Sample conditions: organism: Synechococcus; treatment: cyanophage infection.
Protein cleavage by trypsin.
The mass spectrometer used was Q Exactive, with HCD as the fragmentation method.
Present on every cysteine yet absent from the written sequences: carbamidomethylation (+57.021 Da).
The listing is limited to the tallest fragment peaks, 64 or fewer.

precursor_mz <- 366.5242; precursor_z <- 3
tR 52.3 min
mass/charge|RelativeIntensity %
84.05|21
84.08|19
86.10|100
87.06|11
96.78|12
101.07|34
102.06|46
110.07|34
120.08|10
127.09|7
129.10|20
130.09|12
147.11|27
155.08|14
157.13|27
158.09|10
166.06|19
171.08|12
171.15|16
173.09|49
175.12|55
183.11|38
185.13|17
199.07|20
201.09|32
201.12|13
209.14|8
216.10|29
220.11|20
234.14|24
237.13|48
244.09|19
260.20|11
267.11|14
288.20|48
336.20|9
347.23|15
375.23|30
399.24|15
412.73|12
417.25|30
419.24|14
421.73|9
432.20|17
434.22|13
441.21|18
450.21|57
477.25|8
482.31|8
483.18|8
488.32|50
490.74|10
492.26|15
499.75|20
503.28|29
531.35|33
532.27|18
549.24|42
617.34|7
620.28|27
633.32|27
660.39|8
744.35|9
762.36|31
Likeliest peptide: VVHETDELR (confident, 99%)
Elemental formula: C46H76N14O17; Calculated monoisotopic mass: 1096.5513 Da; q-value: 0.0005; Peptide ends: one end was not made by the enzyme
Marked peaks: Imm-L/I (86.10), y7++ (450.21), y1 (175.12), y2 (288.20), Imm-E (102.06), Imm-H (110.07), y6 (762.36), y3 (417.25), y5 (633.32), Imm-E-H2O (84.05), y8++ (499.75), y4 (532.27), y7-H2O++ (441.21), a2 (171.15), y3-H2O (399.24), y8-H2O++ (490.74), y1-NH3 (158.09), y6-H2O (744.35), b3 (336.20), int HETD (483.18)